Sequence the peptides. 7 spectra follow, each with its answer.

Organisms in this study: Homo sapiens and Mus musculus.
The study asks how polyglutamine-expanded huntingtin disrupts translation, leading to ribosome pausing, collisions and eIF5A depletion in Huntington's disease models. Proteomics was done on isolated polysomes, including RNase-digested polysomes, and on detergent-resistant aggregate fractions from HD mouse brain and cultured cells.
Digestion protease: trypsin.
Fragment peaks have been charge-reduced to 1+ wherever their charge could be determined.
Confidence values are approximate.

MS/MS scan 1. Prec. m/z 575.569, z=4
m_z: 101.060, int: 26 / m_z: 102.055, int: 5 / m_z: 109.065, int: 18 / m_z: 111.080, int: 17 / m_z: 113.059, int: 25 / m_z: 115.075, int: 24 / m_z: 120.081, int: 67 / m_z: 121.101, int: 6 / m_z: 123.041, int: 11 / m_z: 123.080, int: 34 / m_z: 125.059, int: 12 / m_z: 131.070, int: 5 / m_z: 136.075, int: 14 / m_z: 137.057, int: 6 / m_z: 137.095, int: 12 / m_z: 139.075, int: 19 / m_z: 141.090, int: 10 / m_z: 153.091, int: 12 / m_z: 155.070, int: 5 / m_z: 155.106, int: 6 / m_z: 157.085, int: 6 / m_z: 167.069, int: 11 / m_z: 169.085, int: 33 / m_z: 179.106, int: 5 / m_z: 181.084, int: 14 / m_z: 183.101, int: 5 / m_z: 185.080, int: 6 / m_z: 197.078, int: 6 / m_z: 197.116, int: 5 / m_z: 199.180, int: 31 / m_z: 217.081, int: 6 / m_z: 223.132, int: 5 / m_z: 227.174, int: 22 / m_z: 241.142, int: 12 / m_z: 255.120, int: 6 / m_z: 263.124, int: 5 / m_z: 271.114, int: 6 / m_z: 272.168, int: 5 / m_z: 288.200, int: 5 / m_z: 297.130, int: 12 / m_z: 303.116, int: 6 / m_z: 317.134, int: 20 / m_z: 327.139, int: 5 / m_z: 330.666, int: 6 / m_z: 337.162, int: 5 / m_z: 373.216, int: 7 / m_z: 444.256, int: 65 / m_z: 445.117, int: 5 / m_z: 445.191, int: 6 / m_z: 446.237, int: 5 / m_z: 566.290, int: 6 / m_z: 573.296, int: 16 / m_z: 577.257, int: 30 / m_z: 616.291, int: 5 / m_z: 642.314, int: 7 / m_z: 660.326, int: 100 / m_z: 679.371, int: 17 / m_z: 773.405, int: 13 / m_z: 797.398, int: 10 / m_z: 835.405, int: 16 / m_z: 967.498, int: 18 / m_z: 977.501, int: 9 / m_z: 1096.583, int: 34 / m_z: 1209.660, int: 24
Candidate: ILSVPKVDDEILGFISEATPR
How sure: 99%
Close rivals: none found
Assignments: 272.168 [y(2)+ +PR], 373.216 [y(3)+ +T], 444.256 [y(4)+ +A], 573.296 [y(5)+ +E], 660.326 [y(6)+ +S], 330.666 [y(6)++], 773.405 [y(7)+ +I], 977.501 [y(9)+ +GF], 227.174 [b(2)+ +IL], 1096.583 [b(10)+], 1209.660 [b(11)+ +I], 642.314 [y(6)-H2O+], 199.180 [a(2)+], 217.081 [int SE], 102.055 [imm E], 120.081 [imm F]

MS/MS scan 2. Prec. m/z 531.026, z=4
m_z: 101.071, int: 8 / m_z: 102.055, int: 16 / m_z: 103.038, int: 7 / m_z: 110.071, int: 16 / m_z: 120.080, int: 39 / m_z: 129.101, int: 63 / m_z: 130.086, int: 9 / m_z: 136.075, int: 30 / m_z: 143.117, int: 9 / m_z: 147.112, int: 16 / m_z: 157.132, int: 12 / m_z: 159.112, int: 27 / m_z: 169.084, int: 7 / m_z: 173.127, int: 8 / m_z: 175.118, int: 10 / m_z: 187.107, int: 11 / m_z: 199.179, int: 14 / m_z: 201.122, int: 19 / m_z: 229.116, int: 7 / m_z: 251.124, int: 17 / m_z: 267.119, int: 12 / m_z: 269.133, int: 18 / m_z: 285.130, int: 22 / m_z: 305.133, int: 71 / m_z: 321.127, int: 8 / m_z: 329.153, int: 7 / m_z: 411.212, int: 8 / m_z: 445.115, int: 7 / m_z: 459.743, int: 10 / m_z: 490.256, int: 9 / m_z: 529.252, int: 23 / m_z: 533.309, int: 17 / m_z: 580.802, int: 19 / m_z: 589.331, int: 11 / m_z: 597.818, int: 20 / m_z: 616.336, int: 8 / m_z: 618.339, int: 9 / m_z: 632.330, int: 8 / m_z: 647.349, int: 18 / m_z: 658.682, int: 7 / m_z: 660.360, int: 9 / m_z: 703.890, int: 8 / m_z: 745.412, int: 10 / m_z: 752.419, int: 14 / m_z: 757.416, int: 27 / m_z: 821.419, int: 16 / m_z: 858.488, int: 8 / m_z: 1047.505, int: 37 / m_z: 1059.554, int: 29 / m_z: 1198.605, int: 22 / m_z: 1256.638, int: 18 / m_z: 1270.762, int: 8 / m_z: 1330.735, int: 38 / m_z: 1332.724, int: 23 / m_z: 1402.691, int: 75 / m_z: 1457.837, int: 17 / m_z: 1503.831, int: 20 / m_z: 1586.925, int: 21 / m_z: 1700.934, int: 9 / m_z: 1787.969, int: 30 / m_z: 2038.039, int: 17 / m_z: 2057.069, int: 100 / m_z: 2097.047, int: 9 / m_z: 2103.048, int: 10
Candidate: M(ox)GESDDSILRLAKADGIVSK
How sure: 90%
Close rivals: none found
Assignments: 147.112 [y(1)+ +K], 618.339 [y(6)+], 1270.762 [y(12)+], 1700.934 [y(16)+], 1787.969 [y(17)+ +S], 658.682 [y(19)+++ +GE], 129.101 [y(1)-H2O+], 130.086 [y(1)-NH3+], 102.055 [imm E]

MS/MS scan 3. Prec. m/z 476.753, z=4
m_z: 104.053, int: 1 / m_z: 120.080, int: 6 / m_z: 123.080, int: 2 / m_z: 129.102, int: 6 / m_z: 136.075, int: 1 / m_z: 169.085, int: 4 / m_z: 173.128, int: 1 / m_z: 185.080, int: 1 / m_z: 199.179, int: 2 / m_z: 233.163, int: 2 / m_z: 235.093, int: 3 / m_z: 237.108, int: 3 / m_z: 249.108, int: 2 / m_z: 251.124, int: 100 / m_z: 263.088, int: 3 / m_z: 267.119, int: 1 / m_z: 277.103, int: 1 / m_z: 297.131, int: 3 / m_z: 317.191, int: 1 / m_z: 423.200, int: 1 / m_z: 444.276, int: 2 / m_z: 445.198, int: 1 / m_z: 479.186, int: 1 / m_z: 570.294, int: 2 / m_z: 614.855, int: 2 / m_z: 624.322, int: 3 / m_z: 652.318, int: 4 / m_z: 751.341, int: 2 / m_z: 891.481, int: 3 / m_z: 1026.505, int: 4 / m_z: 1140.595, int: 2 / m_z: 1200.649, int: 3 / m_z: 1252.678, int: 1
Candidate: SRGFGFILFKDSSSVEK
How sure: 90%
Close rivals: none found
Assignments: 751.341 [y(7)+], 1026.505 [y(9)+ +FK], 570.294 [y(10)++ +L], 1252.678 [y(11)+ +I], 652.318 [b(6)+], 129.102 [y(1)-H2O+], 624.322 [a(6)+], 120.080 [imm F]

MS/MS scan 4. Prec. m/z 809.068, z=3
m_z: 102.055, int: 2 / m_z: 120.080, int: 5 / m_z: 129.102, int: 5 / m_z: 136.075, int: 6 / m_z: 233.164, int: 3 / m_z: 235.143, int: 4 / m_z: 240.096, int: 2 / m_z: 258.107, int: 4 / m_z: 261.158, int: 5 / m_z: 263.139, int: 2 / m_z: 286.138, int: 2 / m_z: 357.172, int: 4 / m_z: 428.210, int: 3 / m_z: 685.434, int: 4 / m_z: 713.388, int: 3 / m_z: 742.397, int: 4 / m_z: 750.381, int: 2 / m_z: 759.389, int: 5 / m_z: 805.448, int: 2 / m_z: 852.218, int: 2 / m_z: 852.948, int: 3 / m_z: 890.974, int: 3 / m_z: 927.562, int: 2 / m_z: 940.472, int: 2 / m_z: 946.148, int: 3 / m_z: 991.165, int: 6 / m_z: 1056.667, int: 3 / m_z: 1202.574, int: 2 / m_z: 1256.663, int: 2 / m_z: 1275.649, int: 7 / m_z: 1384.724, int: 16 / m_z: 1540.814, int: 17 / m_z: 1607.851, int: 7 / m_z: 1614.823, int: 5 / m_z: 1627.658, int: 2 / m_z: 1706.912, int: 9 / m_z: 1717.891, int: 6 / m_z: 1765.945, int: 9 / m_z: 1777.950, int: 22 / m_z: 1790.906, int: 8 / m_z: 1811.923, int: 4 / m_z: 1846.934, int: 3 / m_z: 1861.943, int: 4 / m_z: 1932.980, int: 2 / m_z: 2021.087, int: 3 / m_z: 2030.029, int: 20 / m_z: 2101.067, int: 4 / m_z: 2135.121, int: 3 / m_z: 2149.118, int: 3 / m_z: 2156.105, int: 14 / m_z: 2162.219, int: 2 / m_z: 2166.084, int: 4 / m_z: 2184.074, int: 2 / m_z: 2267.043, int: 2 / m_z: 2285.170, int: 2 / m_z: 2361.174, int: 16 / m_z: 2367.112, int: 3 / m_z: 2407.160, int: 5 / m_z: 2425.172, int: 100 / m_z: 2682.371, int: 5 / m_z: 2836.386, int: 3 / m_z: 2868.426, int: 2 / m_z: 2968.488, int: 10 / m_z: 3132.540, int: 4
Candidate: LM(ox)ESHGFEEYMKELGVGLALR
How sure: 85%
Close rivals: none found
Assignments: 685.434 [y(7)+], 927.562 [y(9)+ +EL], 1607.851 [y(14)+], 1811.923 [y(16)+ +GF], 1627.658 [b(13)+], 2425.172 [p+], 102.055 [imm E], 120.080 [imm F], 136.075 [imm Y]

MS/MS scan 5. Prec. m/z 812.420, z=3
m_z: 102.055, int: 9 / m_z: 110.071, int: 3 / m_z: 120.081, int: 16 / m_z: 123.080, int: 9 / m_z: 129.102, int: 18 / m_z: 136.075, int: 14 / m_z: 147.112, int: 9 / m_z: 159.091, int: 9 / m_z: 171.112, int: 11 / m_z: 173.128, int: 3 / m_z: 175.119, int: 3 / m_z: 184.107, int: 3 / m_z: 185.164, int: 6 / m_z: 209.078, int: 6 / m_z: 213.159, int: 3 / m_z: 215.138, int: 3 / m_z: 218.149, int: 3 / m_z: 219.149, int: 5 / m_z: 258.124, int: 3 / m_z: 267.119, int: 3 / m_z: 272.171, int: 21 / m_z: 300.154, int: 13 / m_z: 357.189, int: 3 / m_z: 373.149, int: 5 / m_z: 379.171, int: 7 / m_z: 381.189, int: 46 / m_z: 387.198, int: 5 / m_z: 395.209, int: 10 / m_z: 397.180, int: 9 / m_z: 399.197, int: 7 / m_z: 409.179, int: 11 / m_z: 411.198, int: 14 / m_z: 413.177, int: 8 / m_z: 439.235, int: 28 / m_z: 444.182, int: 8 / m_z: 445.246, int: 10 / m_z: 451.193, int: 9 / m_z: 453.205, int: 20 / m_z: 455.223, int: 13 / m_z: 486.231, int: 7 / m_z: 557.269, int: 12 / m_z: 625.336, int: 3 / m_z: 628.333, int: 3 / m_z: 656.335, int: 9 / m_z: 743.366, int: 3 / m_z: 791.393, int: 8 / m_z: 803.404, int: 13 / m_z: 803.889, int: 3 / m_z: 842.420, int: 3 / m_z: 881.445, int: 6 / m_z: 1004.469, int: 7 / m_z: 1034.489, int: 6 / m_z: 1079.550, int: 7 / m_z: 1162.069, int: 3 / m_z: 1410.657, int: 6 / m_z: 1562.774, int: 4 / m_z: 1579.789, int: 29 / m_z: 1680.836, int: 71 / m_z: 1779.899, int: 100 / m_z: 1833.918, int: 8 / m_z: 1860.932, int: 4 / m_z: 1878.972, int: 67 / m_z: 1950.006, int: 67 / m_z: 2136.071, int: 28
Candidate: LGEWAVVTGGTDGIGKAYAEELAK
How sure: 90%
Close rivals: none found
Assignments: 147.112 [y(1)+ +K], 218.149 [y(2)+ +A], 625.336 [y(12)++], 1579.789 [y(16)+], 1680.836 [y(17)+ +T], 1779.899 [y(18)+ +V], 1878.972 [y(19)+ +V], 1950.006 [y(20)+ +A], 2136.071 [y(21)+ +W], 171.112 [b(2)+ +LG], 300.154 [b(3)+ +E], 486.231 [b(4)+ +W], 557.269 [b(5)+ +A], 656.335 [b(6)+ +V], 129.102 [y(1)-H2O+], 1562.774 [y(16)-NH3+], 881.445 [y(18)-H2O++], 258.124 [int WA], 357.189 [int WAV], 373.149 [int GEW], 102.055 [imm E], 136.075 [imm Y], 159.091 [imm W]

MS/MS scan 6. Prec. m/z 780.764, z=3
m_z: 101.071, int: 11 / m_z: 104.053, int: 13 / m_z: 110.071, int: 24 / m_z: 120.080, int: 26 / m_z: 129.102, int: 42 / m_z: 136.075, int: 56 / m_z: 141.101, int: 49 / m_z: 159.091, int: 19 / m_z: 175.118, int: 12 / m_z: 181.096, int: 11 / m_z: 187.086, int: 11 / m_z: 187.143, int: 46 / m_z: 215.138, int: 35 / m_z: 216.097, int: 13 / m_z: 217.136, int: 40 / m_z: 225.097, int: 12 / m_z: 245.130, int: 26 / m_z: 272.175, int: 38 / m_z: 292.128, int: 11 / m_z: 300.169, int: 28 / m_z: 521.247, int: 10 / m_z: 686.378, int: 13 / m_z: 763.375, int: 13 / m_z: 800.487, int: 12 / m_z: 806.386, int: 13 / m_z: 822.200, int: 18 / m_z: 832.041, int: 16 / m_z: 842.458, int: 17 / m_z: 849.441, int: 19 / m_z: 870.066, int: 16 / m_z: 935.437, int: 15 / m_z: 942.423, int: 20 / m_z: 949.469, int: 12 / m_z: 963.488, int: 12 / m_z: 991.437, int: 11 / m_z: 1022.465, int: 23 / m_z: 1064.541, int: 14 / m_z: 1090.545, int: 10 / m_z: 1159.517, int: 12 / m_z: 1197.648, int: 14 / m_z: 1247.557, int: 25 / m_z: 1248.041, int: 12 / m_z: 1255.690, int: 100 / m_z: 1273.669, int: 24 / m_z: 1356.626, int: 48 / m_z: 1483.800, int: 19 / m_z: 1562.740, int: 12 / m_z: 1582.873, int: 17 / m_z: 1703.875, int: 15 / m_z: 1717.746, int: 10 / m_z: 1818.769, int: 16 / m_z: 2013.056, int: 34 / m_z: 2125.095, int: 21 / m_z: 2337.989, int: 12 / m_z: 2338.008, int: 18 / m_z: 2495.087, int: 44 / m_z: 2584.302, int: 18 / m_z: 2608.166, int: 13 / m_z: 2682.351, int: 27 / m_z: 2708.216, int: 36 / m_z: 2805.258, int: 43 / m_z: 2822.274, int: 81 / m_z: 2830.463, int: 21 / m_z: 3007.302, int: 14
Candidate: TILSNQTVDIPENVEITLKGR
How sure: 90%
Close rivals: none found
Assignments: 175.118 [y(1)+ +R], 1255.690 [y(11)+], 1483.800 [y(13)+ +DI], 1582.873 [y(14)+ +V], 842.458 [y(15)++ +T], 2013.056 [y(18)+ +SNQ], 215.138 [b(2)+ +TI], 187.143 [a(2)+], 101.071 [imm Q]

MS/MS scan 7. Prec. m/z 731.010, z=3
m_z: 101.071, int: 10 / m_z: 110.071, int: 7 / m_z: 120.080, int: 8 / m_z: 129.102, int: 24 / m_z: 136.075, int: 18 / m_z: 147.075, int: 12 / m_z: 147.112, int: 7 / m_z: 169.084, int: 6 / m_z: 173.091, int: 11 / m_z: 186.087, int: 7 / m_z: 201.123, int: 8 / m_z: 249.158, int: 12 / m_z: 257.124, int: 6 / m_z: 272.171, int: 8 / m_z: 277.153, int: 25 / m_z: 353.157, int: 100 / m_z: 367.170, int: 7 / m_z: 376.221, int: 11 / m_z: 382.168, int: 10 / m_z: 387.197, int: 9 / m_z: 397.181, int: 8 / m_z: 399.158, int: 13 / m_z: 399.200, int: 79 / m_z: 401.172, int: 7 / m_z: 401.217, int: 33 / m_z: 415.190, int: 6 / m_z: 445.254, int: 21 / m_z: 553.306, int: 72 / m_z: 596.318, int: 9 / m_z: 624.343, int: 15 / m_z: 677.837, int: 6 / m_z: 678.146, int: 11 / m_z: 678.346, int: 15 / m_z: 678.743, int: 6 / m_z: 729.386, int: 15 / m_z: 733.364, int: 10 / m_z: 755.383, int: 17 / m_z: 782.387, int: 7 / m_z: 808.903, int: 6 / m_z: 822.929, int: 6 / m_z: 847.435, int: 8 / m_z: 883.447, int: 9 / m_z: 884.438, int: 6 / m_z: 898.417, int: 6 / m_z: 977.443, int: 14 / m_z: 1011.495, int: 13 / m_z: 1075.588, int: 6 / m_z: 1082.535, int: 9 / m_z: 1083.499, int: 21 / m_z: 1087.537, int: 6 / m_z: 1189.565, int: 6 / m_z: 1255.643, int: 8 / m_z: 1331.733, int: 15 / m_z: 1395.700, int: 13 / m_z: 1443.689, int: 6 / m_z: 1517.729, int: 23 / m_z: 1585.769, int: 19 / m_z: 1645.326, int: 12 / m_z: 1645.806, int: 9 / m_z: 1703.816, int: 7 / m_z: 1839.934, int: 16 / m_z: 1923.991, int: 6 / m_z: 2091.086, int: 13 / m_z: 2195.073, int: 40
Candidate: QQAAFYGQTLGQAQAHSQEQ
How sure: 90%
Close rivals: none found
Assignments: 147.075 [y(1)+ +Q], 898.417 [y(8)+], 1083.499 [y(10)+ +GQ], 257.124 [b(2)+ +QQ], 399.200 [b(4)+ +AA], 382.168 [b(4)-NH3+], 977.443 [b(9)-H2O+], 101.071 [a(1)+], 110.071 [imm H], 120.080 [imm F], 136.075 [imm Y]